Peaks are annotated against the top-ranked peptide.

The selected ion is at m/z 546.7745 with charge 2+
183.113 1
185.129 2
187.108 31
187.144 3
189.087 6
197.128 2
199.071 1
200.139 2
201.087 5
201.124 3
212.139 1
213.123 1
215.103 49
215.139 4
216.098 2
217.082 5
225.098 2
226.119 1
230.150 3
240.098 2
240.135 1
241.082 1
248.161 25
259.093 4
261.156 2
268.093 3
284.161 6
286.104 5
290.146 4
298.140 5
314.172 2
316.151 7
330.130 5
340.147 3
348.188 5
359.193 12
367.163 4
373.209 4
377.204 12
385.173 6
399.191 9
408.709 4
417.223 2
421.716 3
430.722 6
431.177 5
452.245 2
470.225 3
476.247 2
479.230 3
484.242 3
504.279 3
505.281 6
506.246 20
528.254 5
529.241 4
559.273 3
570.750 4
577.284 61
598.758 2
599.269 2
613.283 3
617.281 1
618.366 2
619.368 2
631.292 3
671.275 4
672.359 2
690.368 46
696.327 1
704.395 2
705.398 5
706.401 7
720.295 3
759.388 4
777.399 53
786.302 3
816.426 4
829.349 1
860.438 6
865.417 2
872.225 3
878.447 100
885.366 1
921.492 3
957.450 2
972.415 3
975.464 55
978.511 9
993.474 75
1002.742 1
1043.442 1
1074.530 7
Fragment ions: y2 +TK at 248.161, y3 +E at 377.204, y4 +E at 506.246, y5 +A at 577.284, y6 +L at 690.368, y7 +S at 777.399, y8 +T at 878.447, y9 +D at 993.474, b2 +VD at 215.103, b3 +T at 316.151, y2-H2O at 230.150, y3-H2O at 359.193, y5-H2O at 559.273, y6-H2O at 672.359, y7-H2O at 759.388, y8-H2O at 860.438, y8-H2O 2+ at 430.722, y9-H2O at 975.464, b3-H2O at 298.140, b4-H2O at 385.173, a2 at 187.108, SL-H2O internal at 183.113, LA internal at 185.129, TS internal at 189.087, DT-H2O internal at 199.071, AE internal at 201.087, SL internal at 201.124, DT internal at 217.082, EE-H2O internal at 241.082, EE internal at 259.093, LAE internal at 314.172, AEE internal at 330.130, TSLA internal at 373.209, AEET internal at 431.177
What it could be:
- VDTSLAEETK (confidence 99%)
Formula: C45H77N11O20 | Error: -0.2 ppm | Explained intensity: 77% | Source protein: Peroxisomal membrane protein import receptor PEX19 (PEX19, Q07418) | Position in protein: 157-166

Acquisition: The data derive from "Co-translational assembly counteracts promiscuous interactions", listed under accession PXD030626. Origin (species): Saccharomyces cerevisiae. Recorded for this sample: material: affinity pull-down eluate. The enzyme used for digestion was trypsin. These spectra were measured on Orbitrap Fusion Lumos. Fragment peaks have been charge-reduced to 1+ wherever their charge could be determined.